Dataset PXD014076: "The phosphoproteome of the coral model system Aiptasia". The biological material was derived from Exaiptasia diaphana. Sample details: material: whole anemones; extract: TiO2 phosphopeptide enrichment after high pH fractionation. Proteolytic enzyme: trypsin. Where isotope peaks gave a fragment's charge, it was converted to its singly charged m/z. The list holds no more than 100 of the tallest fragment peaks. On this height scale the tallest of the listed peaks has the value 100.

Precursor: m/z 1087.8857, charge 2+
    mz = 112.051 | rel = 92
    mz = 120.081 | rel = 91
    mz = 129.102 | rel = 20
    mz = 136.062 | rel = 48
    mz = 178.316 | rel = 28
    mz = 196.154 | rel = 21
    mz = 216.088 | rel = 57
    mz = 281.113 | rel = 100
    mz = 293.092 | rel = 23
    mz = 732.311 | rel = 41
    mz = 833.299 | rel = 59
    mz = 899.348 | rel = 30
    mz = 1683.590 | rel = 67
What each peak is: 281.113 is y2 +FD, 732.311 is b6, 899.348 is y8-H2O, 1683.590 is b15-H3PO4, 120.081 is Imm-F
Possible peptides:
1. KEESEEES[Phospho]DDDM[Oxidation]GFGLFD (prob. 0.50)
2. KEES[Phospho]EEESDDDM[Oxidation]GFGLFD (prob. 0.05)
3. something unlisted (prob. 0.45)
Same sequence; the site is what is uncertain.
Precursor neutral mass: 2173.757 Da